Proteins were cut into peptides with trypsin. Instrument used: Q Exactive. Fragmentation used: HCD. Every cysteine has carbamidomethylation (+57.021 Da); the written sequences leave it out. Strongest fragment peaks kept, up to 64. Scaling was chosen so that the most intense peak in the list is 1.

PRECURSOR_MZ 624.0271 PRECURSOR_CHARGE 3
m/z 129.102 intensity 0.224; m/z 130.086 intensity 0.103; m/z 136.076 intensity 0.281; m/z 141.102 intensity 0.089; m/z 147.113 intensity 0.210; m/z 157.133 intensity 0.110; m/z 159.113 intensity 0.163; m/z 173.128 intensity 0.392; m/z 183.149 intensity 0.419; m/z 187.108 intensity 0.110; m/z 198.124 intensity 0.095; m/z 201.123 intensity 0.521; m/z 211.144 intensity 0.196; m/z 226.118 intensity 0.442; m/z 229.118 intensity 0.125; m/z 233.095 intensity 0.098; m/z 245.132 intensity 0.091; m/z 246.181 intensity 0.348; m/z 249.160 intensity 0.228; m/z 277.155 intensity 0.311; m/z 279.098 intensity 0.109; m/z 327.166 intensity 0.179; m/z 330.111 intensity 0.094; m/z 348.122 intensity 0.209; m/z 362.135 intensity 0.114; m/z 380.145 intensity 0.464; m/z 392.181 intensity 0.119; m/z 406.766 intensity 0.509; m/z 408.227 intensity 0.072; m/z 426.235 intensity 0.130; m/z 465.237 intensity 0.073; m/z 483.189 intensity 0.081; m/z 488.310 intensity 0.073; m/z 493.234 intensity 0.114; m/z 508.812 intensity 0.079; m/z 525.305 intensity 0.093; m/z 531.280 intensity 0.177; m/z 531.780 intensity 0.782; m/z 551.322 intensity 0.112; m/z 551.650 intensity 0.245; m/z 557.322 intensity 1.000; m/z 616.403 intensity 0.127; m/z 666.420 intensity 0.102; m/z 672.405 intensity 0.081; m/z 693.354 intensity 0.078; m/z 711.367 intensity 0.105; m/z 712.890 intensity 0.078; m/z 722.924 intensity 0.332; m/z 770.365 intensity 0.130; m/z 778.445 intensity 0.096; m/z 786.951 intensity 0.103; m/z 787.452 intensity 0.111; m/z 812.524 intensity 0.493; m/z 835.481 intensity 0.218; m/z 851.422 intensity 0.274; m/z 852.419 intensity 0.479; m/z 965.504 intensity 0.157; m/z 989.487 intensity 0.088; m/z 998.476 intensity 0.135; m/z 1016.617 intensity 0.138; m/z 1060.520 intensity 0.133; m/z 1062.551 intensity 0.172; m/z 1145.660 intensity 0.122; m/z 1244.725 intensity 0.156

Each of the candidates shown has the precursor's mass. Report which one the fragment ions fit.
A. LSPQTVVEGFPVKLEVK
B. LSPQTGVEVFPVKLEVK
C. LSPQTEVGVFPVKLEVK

Best fit: A
Ion matches (b and y): 16 for A, 12 for B and 12 for C.

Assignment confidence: confident, 99%
Annotated peaks: y1-H2O = 129.102, y1-NH3 = 130.086, y1 = 147.113, a2 = 173.128, b2 = 201.123, y2 = 246.181, PQT internal = 327.166, y7++ = 406.766, b4-H2O = 408.227, b4 = 426.235, y4 = 488.310, y9++ = 508.812, PQTVV internal = 525.305, y15+++ = 557.322, y5 = 616.403, PVKLEV internal = 666.420, y12++ = 672.405, y13++ = 722.924, y14-NH3++ = 778.445, y14++ = 786.951, y14++ M+1 = 787.452, y7 = 812.524, y15++ = 835.481, y9 = 1016.617, y10 = 1145.660, y11 = 1244.725